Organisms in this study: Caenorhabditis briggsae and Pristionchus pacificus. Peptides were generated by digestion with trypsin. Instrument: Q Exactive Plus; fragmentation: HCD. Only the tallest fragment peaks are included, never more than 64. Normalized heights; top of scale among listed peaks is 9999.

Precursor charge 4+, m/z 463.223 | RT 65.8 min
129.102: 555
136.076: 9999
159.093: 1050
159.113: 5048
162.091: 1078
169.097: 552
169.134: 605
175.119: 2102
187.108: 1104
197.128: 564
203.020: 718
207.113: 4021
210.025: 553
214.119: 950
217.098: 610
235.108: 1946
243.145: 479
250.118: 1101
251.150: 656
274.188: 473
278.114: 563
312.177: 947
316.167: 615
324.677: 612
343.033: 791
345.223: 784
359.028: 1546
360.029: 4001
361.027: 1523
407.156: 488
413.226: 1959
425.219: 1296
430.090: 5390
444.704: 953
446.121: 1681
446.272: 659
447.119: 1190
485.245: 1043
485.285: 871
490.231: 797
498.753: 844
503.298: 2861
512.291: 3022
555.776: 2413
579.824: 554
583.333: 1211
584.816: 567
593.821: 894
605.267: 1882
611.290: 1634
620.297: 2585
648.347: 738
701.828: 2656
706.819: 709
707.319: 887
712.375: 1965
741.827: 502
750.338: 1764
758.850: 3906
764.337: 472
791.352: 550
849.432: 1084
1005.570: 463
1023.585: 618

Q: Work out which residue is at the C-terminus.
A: R = arginine.

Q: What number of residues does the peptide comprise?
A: 15 amino acid residues.

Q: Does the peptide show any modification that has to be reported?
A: The answer is no.

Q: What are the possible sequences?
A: FSVNYENFHEAVTHR (confident, 99%)

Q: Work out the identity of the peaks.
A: 136.076: Y immonium, 159.113: SV-CO internal, 207.113: y3++, 758.850: y12++, 512.291: y4, 701.828: y11++, 620.297: y10++, 555.776: y9++, 175.119: y1, 712.375: y6, 413.226: y3, 235.108: b2, 750.338: y12-NH3++, 425.219: y7++, 583.333: y5, 187.108: SV internal, 250.118: NY-CO internal, 849.432: y7, 214.119: VN internal, 312.177: y2, 498.753: y8++, 316.167: b3-H2O, 217.098: b2-H2O, 278.114: NY internal, 169.097: SV-H2O internal, 407.156: NYE internal

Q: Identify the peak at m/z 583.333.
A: m/z 583.333 = y5; the last 5 residues (AVTHR), charge 1+.

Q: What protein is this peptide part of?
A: Acetyl-CoA carboxylase (WBGene00095227, A0A2A6CU41, Pristionchus pacificus), residues 1215 to 1229.

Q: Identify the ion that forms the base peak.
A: m/z 136.076 is identified as Y immonium, representing the immonium ion of tyrosine.